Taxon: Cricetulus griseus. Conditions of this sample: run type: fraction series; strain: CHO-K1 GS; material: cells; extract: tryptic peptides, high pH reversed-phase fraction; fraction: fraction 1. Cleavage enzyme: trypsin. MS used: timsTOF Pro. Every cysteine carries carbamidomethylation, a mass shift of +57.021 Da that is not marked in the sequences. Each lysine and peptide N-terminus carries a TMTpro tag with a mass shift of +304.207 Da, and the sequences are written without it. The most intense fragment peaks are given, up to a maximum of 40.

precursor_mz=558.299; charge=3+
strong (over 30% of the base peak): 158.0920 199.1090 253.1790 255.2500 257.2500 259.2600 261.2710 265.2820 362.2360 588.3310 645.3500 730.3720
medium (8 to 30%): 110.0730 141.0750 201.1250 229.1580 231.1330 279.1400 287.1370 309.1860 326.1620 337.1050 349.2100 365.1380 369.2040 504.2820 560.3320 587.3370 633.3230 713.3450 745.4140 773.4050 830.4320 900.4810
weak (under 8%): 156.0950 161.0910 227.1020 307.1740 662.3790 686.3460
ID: GPEGQGLPEVETR
Confidence: 99%
Alternatives: n/a
Formula: C65[13C]7H118N18[15N]2O25; Backbone bonds with an ion: 8 of 12; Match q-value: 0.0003; Protein: Coiled-coil domain-containing protein 93 (Ccdc93, G3H5F2); Protein positions: 6-18; Organism: Cricetulus griseus; Order taken from the database: P2-E3, V10-R13
Ions assigned: y1-NH3 (158.0920); b1 (362.2360); y4 (504.2820); a3 (560.3320); b3 (588.3310); y5 (633.3230); b4 (645.3500); y6-NH3 (713.3450); y6 (730.3720); a5 (745.4140); b5 (773.4050); b6 (830.4320); y8 (900.4810)